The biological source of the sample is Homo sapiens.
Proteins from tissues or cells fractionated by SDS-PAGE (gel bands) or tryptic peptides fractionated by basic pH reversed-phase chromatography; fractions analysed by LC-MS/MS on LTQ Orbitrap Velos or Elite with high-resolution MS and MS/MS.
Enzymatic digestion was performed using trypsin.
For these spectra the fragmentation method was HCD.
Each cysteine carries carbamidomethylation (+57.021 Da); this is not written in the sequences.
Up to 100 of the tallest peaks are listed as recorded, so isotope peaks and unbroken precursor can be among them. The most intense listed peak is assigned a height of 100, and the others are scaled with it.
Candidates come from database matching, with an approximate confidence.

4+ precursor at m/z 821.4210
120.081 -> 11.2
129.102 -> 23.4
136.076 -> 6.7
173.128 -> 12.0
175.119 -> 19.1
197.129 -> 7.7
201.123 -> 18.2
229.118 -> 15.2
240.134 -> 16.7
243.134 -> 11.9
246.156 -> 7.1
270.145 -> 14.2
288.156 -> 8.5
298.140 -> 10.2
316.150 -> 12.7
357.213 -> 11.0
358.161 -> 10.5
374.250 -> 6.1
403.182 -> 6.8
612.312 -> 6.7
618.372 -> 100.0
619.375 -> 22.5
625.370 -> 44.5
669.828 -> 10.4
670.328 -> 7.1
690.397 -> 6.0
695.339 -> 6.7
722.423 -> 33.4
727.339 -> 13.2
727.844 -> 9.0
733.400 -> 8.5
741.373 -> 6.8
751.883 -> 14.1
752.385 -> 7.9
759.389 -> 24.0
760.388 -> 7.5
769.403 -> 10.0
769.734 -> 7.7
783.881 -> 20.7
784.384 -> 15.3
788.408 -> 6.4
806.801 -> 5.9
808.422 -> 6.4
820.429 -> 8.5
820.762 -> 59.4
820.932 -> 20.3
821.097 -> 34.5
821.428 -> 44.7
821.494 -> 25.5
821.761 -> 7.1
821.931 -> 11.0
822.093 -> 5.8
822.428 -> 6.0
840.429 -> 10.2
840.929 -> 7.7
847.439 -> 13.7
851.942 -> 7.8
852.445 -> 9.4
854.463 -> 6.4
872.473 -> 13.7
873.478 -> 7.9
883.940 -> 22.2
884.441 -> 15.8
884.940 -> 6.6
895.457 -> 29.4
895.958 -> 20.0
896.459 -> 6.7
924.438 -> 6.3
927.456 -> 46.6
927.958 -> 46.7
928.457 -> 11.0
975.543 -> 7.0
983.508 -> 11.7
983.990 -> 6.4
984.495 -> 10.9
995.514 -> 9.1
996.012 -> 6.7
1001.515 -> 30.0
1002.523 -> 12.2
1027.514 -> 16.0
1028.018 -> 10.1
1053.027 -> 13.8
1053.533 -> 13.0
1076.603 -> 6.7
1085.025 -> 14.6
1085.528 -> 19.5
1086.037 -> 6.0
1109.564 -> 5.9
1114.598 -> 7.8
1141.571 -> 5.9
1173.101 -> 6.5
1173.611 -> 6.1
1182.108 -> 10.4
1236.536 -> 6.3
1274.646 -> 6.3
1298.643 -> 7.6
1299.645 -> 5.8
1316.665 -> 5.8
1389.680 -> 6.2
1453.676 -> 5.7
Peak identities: 175.12 y1, 246.16 y2, 374.25 y3, 618.37 y5, 733.40 y6, 847.44 y7, 975.54 y8, 612.31 y10^2+, 669.83 y11^2+, 1453.68 y12, 727.34 y12^2+, 783.88 y13^2+, 840.43 y14^2+, 883.94 y15^2+, 927.46 y16^2+, 983.99 y17^2+, 1027.51 y18^2+, 1085.03 y19^2+, 1141.57 y20^2+, 357.21 b3, 759.39 b7, 872.47 b8, 1001.52 b9, 1114.60 b10, 1316.67 b12, 1274.65 y11-CH4SO, 1389.68 y12-CH4SO, 695.34 y12-CH4SO^2+, 751.88 y13-CH4SO^2+, 808.42 y14-CH4SO^2+, 851.94 y15-CH4SO^2+, 895.46 y16-CH4SO^2+, 995.51 y18-CH4SO^2+, 1053.03 y19-CH4SO^2+, 1109.56 y20-CH4SO^2+, 240.13 b2-H2O, 741.37 b7-H2O, 854.46 b8-H2O, 983.51 b9-H2O, 984.50 b9-NH3, 1298.64 b12-H2O, 173.13 internal SI-CO, 201.12 internal SI, 229.12 internal ID, 243.13 internal LE, 270.15 internal SSI-H2O, 288.16 internal SSI, 298.14 internal SID-H2O, 316.15 internal SID, 358.16 internal DLE, 403.18 internal SSID, 120.08 F immonium, 619.38 y5 M+1, 670.33 y11^2+ M+1, 727.84 y12^2+ M+1, 752.39 y13-CH4SO^2+ M+1, 760.39 b7 M+1, 784.38 y13^2+ M+1, 840.93 y14^2+ M+1, 852.45 y15-CH4SO^2+ M+1, 873.48 b8 M+1, 884.44 y15^2+ M+1, 884.94 y15^2+ M+2, 895.96 y16-CH4SO^2+ M+1, 896.46 y16-CH4SO^2+ M+2, 927.96 y16^2+ M+1, 928.46 y16^2+ M+2, 996.01 y18-CH4SO^2+ M+1, 1002.52 b9 M+1, 1028.02 y18^2+ M+1, 1053.53 y19-CH4SO^2+ M+1, 1085.53 y19^2+ M+1, 1086.04 y19^2+ M+2, 1299.65 b12-H2O M+1
Sequence: EKVSSIDLEIDSLSSLLDDM(+15.99)TKNDPFKAR (firm, 99%)
Modifications: oxidation on M20 | Chemical formula: C140H232N36O52S | Precursor mass error: +6.4 ppm | Protein: Zyxin (ZYX, Q15942) | Residues: 139-167 | Species: Homo sapiens | Precursor neutral mass: 3281.655 Da